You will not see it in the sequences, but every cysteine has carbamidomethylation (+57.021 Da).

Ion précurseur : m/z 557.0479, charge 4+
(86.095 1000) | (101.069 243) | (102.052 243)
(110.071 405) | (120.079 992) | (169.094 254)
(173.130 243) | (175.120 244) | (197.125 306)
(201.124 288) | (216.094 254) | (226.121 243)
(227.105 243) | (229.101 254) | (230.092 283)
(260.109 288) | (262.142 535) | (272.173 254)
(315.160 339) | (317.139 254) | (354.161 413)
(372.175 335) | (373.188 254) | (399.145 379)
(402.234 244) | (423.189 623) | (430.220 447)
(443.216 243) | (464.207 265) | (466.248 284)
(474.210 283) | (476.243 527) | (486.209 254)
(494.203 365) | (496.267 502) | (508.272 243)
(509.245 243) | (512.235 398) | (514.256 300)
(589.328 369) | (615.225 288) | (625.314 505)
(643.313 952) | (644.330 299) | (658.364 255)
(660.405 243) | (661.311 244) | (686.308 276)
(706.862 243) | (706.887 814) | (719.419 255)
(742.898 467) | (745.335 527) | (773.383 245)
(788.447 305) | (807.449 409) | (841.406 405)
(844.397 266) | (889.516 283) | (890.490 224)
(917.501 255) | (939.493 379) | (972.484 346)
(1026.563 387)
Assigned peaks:
- 262.142: y2+ +DK
- 788.447: y7+
- 889.516: y8+ +T
- 1026.563: y9+ +H
- 658.364: y12++ +AFA
- 706.887: y13++ +P
- 372.175: b3+ +EEL
- 354.161: b3-H2O+
- 512.235: b5-H2O+
- 625.314: b6-H2O+
- 86.095: imm(L/I)
- 110.071: imm(H)
- 120.079: imm(F)
Peptide call: EELSALVAPAFAHTSQVLVDK
Confidence in the match: 0.90
Modified residues: none
Precursor mass error: -5.1 ppm
Intensity explained: 29%
Cleavages seen: 7 of 20
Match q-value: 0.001
Protein's organism: Homo sapiens

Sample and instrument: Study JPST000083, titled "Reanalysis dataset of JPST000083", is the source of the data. organism=Homo sapiens. Digestion enzyme: trypsin. Acquired on TripleTOF 5600.